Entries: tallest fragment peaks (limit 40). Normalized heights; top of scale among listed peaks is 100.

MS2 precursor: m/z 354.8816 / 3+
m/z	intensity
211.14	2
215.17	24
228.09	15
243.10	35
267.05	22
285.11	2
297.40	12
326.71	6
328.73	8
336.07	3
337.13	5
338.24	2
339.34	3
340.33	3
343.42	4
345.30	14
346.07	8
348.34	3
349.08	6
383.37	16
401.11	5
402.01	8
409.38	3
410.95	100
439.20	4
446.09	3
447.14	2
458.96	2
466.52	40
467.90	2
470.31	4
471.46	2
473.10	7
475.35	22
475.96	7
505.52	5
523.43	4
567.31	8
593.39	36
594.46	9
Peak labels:
m/z 383.37: y3 +HVK
m/z 593.39: y5 +PL
m/z 297.40: y5^2+
m/z 410.95: y7^2+ +LN
m/z 475.35: y8^2+ +E
m/z 243.10: b2 +LE
m/z 470.31: b4 +LN
m/z 567.31: b5 +P
m/z 228.09: y2-H2O
m/z 466.52: y8-H2O^2+
m/z 215.17: a2
m/z 594.46: y5 isotope
Best match: LELNPLHVK
Est. probability: 0.99
Not ruled out: none close
Chemical formula: C49H83N13O13 | Precursor mass error: -0.3 ppm | Matched intensity: 69% | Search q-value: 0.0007 | Neutral mass: 1061.623 Da | Order not fixed by the main ion series: L3-N4, H7-K9

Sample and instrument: Organisms in this study: Bathymodiolus thermophilus and Bathymodiolus azoricus. Sample conditions: material: gill tissue. Digest: trypsin. Expect fragment mass errors of up to 0.5 m/z.